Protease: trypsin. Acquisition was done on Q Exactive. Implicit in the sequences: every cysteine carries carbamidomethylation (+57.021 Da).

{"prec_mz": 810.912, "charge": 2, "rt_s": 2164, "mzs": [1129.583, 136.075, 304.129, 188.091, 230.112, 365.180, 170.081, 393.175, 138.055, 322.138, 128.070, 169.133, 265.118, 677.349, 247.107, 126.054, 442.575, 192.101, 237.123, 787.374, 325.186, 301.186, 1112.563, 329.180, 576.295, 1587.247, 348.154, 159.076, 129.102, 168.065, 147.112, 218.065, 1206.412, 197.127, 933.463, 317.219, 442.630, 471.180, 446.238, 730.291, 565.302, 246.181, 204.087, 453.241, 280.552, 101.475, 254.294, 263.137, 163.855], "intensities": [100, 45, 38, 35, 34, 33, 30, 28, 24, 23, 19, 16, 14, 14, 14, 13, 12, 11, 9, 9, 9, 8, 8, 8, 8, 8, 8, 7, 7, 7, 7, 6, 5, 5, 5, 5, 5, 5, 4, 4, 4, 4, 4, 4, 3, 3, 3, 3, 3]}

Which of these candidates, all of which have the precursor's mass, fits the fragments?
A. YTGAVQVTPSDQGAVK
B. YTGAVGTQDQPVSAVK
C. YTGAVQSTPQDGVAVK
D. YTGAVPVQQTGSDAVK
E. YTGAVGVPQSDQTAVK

Option D: YTGAVPVQQTGSDAVK. Matched b and y ions by option: 8 for A, 8 for B, 8 for C, 11 for D and 8 for E.

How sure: almost certain, 99%
What each peak is:
129.102: y1-H2O
136.075: Y immonium
147.112: y1
159.076: internal-TG
169.133: internal-VP-CO
197.127: internal-VP
230.112: internal-QT
237.123: a2
246.181: y2
247.107: b2-H2O
265.118: b2
304.129: b3-H2O
317.219: y3
322.138: b3
325.186: internal-PVQ
329.180: internal-TGAV
365.180: a4
393.175: b4
565.302: y11++
576.295: y6
677.349: y7
933.463: y9
1112.563: y11-NH3
1129.583: y11